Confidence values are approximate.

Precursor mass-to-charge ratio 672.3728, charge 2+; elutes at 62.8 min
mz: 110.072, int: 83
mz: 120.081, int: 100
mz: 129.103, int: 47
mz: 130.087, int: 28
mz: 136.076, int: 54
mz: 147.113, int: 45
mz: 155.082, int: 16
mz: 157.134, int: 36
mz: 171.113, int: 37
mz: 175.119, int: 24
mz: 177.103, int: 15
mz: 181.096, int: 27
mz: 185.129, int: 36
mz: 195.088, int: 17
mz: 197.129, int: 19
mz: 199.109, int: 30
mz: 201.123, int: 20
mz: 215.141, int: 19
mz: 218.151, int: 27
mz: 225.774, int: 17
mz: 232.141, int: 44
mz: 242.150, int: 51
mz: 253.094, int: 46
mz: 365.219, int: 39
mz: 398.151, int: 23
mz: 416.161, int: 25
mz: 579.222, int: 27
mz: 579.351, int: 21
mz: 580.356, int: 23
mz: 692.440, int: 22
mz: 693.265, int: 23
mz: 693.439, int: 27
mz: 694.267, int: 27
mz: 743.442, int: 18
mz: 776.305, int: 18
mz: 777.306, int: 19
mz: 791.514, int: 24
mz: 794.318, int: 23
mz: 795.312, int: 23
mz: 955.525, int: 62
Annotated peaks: y1 at 175.119 | y2 at 232.141 | y7 at 743.442 | y9 at 955.525 | b2 at 185.129 | b3 at 242.150 | a2 at 157.134 | imm F at 120.081
Best match: ALGFPDGLLIN[+0.9840]GR
Confidence: high, 98%
Mods: deamidation on N11 | Formula: C61H98N16O18 | Precursor mass error: +4.9 ppm | Intensity explained: 29% | Backbone bonds with an ion: 6 of 12 | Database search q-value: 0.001 | Observed mass: 1342.731 Da

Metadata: The sample was taken from Triticum aestivum. Sample conditions: material: protoplasts; genotype: transient expression of TaSGT1-GFP; treatment: bait TaSGT1-GFP; time: 16 h after transfection; extract: immunoprecipitation eluate. enzyme=trypsin. Method used for fragmentation: HCD.